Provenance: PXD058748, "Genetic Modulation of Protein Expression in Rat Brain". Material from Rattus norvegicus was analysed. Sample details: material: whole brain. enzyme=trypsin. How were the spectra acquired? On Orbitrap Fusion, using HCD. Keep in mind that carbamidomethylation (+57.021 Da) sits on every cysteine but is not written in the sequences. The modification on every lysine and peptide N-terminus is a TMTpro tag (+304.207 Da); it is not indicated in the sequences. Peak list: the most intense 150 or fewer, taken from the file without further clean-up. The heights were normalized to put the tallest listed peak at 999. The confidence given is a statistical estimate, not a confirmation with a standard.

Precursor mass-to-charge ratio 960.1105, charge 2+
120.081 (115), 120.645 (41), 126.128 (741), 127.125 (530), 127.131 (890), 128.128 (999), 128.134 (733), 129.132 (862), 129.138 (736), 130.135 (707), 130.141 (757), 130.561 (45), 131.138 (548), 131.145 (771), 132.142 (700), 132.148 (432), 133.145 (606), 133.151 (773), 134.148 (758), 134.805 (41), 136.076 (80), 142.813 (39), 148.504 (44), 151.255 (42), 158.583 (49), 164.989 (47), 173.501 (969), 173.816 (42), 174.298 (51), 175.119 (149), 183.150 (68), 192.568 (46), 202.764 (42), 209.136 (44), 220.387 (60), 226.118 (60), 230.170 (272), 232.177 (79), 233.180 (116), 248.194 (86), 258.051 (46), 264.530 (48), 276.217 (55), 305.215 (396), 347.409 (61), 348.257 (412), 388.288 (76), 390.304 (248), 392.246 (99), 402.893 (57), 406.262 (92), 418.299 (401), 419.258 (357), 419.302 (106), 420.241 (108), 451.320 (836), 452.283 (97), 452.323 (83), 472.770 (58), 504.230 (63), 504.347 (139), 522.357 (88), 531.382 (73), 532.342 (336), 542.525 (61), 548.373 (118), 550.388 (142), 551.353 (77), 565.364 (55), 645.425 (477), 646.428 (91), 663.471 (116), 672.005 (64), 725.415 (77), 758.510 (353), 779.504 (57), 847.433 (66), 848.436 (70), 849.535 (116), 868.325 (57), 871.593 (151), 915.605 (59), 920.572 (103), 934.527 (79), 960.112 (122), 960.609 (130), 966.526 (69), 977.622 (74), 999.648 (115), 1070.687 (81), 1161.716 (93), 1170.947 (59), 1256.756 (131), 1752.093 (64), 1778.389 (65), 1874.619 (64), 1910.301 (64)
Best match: NIIILQAADLVK
ID confidence: 99%
Other candidates: n/a
Modifications: only the fixed ones | Elemental formula: C76[13C]14H157N17[15N]4O23 | Precursor error: -2.5 ppm | Matched intensity: 72% | Bonds covered: 10 of 11 | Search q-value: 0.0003 | Taxon: Rattus norvegicus | Residues the ladder does not order: A8-D9
Fragment ions: 126.13 = reporter ion; 127.13 = reporter ion; 127.13 = reporter ion; 128.13 = reporter ion; 128.13 = reporter ion; 129.13 = reporter ion; 129.14 = reporter ion; 130.14 = reporter ion; 130.14 = reporter ion; 131.14 = reporter ion; 131.15 = reporter ion; 132.14 = reporter ion; 132.15 = reporter ion; 133.15 = reporter ion; 133.15 = reporter ion; 134.15 = reporter ion; 305.22 = intact tag; 419.26 = b1; 451.32 = y1; 452.32 = y1 13C; 504.35 = a2; 532.34 = b2; 550.39 = y2; 645.43 = b3; 646.43 = b3 13C; 663.47 = y3; 758.51 = b4; 849.54 = y5; 871.59 = b5; 920.57 = y6; 960.11 = parent^2; 960.61 = parent^2 13C; 999.65 = b6; 1070.69 = b7; 1161.72 = y8; 1256.76 = b9